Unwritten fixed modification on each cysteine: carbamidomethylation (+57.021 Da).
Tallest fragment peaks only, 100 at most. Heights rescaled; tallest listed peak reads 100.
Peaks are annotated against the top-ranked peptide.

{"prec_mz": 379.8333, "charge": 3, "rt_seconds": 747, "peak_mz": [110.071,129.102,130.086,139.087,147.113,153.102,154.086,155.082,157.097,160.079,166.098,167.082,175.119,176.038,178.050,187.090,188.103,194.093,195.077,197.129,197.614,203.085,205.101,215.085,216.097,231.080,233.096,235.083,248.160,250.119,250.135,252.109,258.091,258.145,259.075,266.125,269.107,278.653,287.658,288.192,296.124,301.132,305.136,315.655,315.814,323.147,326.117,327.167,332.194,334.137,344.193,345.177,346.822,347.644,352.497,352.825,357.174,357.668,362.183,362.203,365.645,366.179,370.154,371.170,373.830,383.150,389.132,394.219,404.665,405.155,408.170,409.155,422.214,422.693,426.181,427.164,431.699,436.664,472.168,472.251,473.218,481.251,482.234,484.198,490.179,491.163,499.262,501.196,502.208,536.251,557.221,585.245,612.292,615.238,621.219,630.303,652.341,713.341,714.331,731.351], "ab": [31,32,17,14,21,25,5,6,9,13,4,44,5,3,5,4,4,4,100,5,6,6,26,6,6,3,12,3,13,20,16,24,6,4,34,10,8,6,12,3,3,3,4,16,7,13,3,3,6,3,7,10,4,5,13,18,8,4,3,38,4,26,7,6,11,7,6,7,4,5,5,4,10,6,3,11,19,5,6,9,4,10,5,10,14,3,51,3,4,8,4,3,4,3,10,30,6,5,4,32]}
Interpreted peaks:
499.26  y4
362.20  y3
259.08  b2-NH3
129.10  y1-H2O
731.35  y6
110.07  Imm-H
630.30  y5
366.18  y6^2
205.10  internal-MT-CO
252.11  internal-HN
147.11  y1
431.70  y7^2
130.09  y1-NH3
250.14  y4^2
315.66  y5^2
490.18  b4-H2O
248.16  y2
233.10  internal-MT
373.83  p-H2O^3
484.20  internal-TMHN
345.18  y3-NH3
481.25  y4-H2O
621.22  b5-H2O
357.17  y6-H2O^2
269.11  internal-MH
344.19  y3-H2O
370.15  internal-TMH
383.15  internal-MHN
215.09  internal-MT-H2O
389.13  b3-H2O
258.09  b2-H2O
422.69  y7-H2O^2
216.10  internal-NT
482.23  y4-NH3
713.34  y6-H2O
436.66  b7-H2O^2
357.67  y6-NH3^2
612.29  y5-H2O
188.10  internal-NT-CO
491.16  b4-NH3
501.20  internal-MTMH
Top candidate: QM[+15.9949]MTMHNTK - 0.99
Formula: C44H76N14O15S3 | Mass error: +0.4 ppm | Intensity explained: 54% | Backbone bonds with an ion: 7 of 8 | From protein: ATP synthase F(0) complex subunit a (MT-ATP6, P00846) | Protein positions: 56-64 | Species: Homo sapiens | Precursor neutral mass: 1136.478 Da | Order not fixed by the main ion series: Q1-M2

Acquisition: The specimen is from Homo sapiens. The sample: clinical group: histologically normal; time: adult; material: pancreas; extract: basic reversed-phase peptide fractionation; method: basic reversed-phase fractionation, LTQ Orbitrap Elite; fraction: 03. The enzyme used for digestion was trypsin. MS2 fragmentation method: HCD.